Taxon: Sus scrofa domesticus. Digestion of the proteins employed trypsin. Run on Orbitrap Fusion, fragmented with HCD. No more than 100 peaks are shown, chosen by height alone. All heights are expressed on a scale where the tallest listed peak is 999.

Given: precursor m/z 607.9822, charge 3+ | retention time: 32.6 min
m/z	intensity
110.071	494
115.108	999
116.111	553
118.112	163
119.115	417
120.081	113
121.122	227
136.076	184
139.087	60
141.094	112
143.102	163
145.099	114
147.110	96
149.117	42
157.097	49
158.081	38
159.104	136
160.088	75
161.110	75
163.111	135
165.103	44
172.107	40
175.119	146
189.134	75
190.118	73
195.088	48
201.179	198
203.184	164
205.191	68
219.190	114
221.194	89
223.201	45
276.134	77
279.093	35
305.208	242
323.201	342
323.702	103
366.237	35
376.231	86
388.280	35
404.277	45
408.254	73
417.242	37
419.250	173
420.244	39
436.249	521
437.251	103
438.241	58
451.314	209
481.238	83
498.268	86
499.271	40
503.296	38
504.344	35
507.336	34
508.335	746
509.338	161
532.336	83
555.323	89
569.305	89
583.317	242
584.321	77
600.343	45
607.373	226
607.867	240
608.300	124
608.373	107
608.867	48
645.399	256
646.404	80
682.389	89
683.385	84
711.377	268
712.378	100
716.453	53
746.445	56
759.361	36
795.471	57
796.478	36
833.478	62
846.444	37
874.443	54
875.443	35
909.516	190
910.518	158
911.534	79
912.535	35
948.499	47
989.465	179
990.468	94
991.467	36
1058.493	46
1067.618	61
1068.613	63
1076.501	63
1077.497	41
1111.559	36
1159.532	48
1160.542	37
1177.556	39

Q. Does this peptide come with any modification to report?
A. Yes, this peptide has an iTRAQ 8-plex tag on the N-terminus and an iTRAQ 8-plex tag on K10.

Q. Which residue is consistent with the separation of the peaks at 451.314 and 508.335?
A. gap=57.021; residue=glycine (G); residue mass=57.021

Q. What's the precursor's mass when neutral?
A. 1820.925 Da [(m/z − 1.00728) × 3].

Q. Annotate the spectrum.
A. y1 = 451.314; y2 = 508.335; y3 = 645.399; y3 2+ = 323.201; y4 = 746.445; y5 = 833.478; y5 2+ = 417.242; y6 = 948.499; y7 = 1111.559; b1 = 436.249; b2 = 583.317; b3 = 711.377; b4 = 874.443; b5 = 989.465; b6 = 1076.501; b7 = 1177.556; b6-H2O = 1058.493; b7-H2O = 1159.532; a1 = 408.254; a2 = 555.323; a4 = 846.444; int(HG) = 195.088; int(FQ) = 276.134; imm(H) = 110.071; imm(Y) = 136.076; reporter = 115.108; reporter = 116.111; reporter = 118.112; reporter = 119.115; reporter = 121.122; y3 2+ isotope = 323.702; b1 isotope = 437.251; y2 isotope = 509.338; b2 isotope = 584.321; y3 isotope = 646.404; b3 isotope = 712.378; b4 isotope = 875.443; b5 isotope = 990.468; b5 2nd isotope = 991.467; b6 isotope = 1077.497; b7-H2O isotope = 1160.542

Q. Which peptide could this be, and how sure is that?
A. [+304.2054]-MFQYDSTHGK[+304.2054] (high, 99%)

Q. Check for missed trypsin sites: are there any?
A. Missed cleavages: none.